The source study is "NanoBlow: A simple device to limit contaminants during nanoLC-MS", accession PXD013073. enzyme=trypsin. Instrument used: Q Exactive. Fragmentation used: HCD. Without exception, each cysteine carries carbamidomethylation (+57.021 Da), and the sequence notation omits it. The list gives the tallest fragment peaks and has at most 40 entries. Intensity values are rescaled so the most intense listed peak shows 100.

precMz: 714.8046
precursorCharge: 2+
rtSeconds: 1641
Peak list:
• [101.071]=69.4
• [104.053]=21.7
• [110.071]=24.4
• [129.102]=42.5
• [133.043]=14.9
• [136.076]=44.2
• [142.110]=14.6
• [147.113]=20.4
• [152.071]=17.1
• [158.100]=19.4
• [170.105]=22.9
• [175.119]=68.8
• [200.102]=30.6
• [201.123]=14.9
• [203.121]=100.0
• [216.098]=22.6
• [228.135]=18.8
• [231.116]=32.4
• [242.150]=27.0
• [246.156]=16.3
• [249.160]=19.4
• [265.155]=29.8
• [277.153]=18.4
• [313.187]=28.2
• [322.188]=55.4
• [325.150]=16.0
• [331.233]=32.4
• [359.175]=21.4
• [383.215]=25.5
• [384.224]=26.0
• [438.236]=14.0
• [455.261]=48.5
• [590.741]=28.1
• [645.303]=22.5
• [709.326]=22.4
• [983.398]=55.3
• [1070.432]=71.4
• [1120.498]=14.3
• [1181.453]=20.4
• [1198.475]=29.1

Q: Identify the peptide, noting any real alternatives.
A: MVQSGGCSANDFR
How sure: confident
Other possibilities: none in contention

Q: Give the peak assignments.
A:
- y1, 175.119
- y2, 322.188
- y6, 709.326
- y9, 983.398
- y10, 1070.432
- b2, 231.116
- b3, 359.175
- y11-NH3, 1181.453
- y11-H2O++, 590.741
- a2, 203.121
- internal-QS, 216.098
- internal-VQ, 228.135
- Imm-Q, 101.071
- Imm-M, 104.053
- Imm-C(cam), 133.043

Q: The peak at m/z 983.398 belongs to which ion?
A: The ion observed at m/z 983.398 is y9. It represents the last 9 residues (GGCSANDFR), charge 1+.

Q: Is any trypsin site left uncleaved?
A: None were missed.

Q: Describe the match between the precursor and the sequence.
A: Using the theoretical m/z of 714.8034, one obtains an error of +1.7 ppm.

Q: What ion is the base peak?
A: That peak, m/z 203.121, is a2: the first 2 residues (MV), charge 1+, minus CO.